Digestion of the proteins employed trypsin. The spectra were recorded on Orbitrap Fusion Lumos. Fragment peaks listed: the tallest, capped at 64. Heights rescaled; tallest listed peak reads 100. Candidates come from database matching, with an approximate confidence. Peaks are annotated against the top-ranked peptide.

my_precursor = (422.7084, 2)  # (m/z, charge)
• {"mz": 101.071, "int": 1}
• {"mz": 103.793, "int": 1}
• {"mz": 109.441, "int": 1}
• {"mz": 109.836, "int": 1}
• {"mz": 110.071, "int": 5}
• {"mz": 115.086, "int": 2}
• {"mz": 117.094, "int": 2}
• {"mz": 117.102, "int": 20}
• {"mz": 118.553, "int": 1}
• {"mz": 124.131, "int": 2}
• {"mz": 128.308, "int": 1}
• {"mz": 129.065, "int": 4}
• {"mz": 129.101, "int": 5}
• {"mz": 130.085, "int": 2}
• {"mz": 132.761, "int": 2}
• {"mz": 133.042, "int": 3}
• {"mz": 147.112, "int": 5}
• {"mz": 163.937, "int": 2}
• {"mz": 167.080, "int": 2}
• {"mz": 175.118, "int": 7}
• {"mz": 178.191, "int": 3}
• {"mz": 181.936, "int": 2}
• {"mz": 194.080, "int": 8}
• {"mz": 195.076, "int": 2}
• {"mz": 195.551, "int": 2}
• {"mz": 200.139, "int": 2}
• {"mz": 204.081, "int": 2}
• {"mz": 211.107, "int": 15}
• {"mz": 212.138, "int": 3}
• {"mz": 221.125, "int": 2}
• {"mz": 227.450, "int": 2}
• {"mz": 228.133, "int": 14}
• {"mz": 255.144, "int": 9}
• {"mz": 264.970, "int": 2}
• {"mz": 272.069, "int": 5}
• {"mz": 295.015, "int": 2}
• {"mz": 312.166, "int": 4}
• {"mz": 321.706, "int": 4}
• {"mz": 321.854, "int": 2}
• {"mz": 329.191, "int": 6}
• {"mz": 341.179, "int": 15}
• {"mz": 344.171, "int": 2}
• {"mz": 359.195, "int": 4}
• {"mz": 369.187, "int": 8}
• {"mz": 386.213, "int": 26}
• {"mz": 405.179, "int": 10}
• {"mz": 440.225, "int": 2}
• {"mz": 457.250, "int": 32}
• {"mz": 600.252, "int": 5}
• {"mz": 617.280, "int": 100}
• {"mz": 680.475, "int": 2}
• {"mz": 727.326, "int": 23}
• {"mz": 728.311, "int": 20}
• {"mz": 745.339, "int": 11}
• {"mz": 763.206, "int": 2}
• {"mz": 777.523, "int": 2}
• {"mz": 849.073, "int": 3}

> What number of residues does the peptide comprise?
Residue count: 8.

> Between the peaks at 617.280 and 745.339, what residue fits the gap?
The difference is 128.059, which corresponds to glutamine (Q), residue mass 128.059.

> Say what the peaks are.
y(1) +R 175.118
y(3) +GP 329.191
y(4) +G 386.213
y(5) +A 457.250
y(6) +C(cam) 617.280
y(7) +Q 745.339
b(2) +VQ 228.133
y(2)-NH3 255.144
y(3)-NH3 312.166
y(4)-NH3 369.187
y(5)-NH3 440.225
y(6)-NH3 600.252
y(7)-NH3 728.311
b(2)-NH3 211.107
a(2) 200.139
int(AG) 129.065
imm(Q) 101.071
imm(C(cam)) 133.042

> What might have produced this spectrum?
1. VQC(cam)AGGPR - high, 99%

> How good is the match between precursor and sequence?
Against the calculated m/z of 422.7083, the error is +0.1 ppm.

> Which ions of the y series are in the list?
y1, y3, y4, y5, y6 and y7.

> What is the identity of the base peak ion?
m/z 617.280 is y(6): the last 6 residues (CAGGPR), charge 1+.

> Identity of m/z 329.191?
The peak at m/z 329.191 is the ion y(3), which here means the last 3 residues (GPR), charge 1+.